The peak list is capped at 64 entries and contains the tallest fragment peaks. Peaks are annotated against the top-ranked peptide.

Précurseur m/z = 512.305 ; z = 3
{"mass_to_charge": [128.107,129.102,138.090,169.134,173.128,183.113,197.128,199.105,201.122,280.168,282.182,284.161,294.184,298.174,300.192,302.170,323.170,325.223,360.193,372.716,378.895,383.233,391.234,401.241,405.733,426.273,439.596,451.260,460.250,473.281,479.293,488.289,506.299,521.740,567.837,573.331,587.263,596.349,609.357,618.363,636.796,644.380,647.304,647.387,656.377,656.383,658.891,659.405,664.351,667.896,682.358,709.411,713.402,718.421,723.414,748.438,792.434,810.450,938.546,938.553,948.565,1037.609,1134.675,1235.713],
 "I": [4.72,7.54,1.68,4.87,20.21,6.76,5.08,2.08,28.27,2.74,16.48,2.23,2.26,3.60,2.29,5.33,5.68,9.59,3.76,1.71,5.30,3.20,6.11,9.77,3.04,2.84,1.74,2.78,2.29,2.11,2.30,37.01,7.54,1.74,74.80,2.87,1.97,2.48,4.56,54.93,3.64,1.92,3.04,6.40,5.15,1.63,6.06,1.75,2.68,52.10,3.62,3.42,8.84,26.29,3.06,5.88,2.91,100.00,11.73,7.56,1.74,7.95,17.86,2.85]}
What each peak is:
  294.184 y2
  391.234 y3
  488.289 y4
  280.168 y5^2+
  656.377 y6
  713.402 y7
  810.450 y8
  405.733 y8^2+
  938.546 y9
  1037.609 y10
  1134.675 y11
  567.837 y11^2+
  1235.713 y12
  618.363 y12^2+
  667.896 y13^2+
  718.421 y14^2+
  201.122 b2
  300.192 b3
  401.241 b4
  129.102 y1-18
  609.357 y12-18^2+
  658.891 y13-18^2+
  709.411 y14-18^2+
  183.113 b2-18
  282.182 b3-18
  383.233 b4-18
  173.128 a2
  506.299 p-18^3+
  169.134 int. PV-28
  197.128 int. PV
  284.161 int. TVT-18
  298.174 int. VTP
  302.170 int. TVT
  323.170 int. PGPA
  325.223 int. PVK
  426.273 int. TPVK
Call: VTVTPVKPGPAPPFK [confident]
Modified residues: none; Molecular formula: C74H119N17O18; Calculated monoisotopic mass: 1533.8919 Da; Intensity explained: 87%; Bonds covered: 13 of 14; Order not shown by the fragments: F14-K15

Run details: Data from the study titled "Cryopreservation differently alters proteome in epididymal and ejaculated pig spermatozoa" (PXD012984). Sample: Sus scrofa domesticus. Protein digestion was performed with trypsin. Acquisition instrument: TripleTOF 5600.